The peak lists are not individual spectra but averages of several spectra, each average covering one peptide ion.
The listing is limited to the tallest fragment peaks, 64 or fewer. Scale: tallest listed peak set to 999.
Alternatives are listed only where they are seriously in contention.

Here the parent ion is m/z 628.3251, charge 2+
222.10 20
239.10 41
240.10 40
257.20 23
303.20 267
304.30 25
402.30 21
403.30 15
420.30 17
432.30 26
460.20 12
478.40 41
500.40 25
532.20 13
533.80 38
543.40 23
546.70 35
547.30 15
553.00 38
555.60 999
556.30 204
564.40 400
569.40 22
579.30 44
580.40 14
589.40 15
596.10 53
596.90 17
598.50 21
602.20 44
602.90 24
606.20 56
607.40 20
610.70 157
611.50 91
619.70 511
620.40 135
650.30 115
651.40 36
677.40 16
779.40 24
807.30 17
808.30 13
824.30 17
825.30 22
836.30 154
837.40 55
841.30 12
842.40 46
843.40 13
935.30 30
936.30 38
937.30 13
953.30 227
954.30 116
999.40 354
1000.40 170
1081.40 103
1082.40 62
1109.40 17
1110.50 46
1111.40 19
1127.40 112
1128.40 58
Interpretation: KQYGEAFEKR (99%)
Modifications: none | Formula: C56H86N16O17 | Monoisotopic mass: 1254.6357 Da | Cleavages seen: 9 of 9 | Protein: Dihydrolipoyllysine-residue succinyltransferase component of 2-oxoglutarate dehydrogenase complex (sucB, P0AFG6) | Order not shown by the fragments: none
Interpreted peaks:
  239.10 b2-H2O
  257.20 b2
  303.20 y2
  402.30 b3-H2O
  432.30 y3
  500.40 y8++
  564.40 y9++
  579.30 y4
  580.40 y4 isotope
  606.20 b5
  619.70 p-H2O++
  650.30 y5
  651.40 y5 isotope
  779.40 y6
  836.30 y7
  837.40 y7 isotope
  935.30 b8-H2O
  936.30 b8-NH3
  937.30 b8-NH3 isotope
  953.30 b8
  954.30 b8 isotope
  999.40 y8
  1000.40 y8 isotope
  1081.40 b9
  1082.40 b9 isotope
  1110.50 y9-NH3
  1111.40 y9-NH3 isotope
  1127.40 y9
  1128.40 y9 isotope

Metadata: Derived from Escherichia coli. How were the ions fragmented? By CID. Expect fragment mass errors of up to 0.5 m/z.